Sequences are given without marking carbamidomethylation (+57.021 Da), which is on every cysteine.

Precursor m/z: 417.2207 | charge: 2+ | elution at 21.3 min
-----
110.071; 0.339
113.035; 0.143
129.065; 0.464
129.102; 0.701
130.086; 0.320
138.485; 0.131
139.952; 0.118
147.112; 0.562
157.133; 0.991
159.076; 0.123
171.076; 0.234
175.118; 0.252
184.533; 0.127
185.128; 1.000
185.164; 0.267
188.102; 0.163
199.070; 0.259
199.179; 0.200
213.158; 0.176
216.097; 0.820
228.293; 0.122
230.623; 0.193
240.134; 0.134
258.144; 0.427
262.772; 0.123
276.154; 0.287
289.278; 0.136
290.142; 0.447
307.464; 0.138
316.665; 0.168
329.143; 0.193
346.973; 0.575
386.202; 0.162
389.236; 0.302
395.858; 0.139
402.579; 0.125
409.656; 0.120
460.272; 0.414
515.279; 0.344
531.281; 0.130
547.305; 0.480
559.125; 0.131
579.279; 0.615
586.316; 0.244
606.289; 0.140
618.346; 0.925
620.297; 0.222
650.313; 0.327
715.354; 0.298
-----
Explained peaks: y(1) +K 147.112 | y(2) +E 276.154 | y(3) +L 389.236 | y(4) +A 460.272 | y(5) +S 547.305 | y(6) +A 618.346 | b(2) +TN 216.097 | y(1)-H2O 129.102 | y(1)-NH3 130.086 | y(2)-H2O 258.144 | y(7)-NH3 715.354 | b(2)-NH3 199.070 | a(2) 188.102
Match: TNASALEK - confident
Precursor mass error: -2.6 ppm
Share of listed intensity explained: 39%
Species: Homo sapiens
Observed mass: 832.427 Da
Order not shown by the fragments: T1-N2

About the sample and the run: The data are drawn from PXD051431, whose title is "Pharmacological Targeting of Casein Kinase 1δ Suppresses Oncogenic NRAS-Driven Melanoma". Taxon: Homo sapiens. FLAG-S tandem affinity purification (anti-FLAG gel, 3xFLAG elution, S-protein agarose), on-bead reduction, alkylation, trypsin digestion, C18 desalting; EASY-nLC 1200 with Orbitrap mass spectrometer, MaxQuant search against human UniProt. Sample conditions: material: cells; treatment: bait: FLAG-S-USP46; extract: tandem affinity purification (anti-FLAG then S-protein). The proteins underwent trypsin digestion. Spectra from Q Exactive, fragmentation method HCD.